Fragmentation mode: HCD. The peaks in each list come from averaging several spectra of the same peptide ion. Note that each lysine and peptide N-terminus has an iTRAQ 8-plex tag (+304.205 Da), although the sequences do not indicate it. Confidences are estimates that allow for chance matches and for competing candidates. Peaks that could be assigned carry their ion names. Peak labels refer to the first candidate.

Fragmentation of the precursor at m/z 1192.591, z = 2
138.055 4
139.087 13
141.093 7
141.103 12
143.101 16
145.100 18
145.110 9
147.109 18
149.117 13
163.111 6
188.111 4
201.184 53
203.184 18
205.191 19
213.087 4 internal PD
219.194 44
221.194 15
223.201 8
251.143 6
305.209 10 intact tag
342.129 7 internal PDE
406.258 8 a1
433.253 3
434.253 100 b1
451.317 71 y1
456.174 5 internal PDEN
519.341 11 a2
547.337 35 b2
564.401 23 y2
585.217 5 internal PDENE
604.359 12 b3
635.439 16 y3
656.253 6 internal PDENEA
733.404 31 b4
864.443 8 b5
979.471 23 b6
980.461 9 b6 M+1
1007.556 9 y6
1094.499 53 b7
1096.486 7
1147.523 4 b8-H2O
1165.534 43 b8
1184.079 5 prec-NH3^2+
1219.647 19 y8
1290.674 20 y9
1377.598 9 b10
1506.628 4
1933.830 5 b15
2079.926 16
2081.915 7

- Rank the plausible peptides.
  ELGEMDDAPDENEALK 99%

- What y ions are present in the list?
  y1, y2, y3, y6, y8 and y9.

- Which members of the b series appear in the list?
  b1, b2, b3, b4, b5, b6, b7, b8, b10 and b15.

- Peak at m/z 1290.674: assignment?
  mz=1290.674; ion=y9; description=the last 9 residues (APDENEALK), charge 1+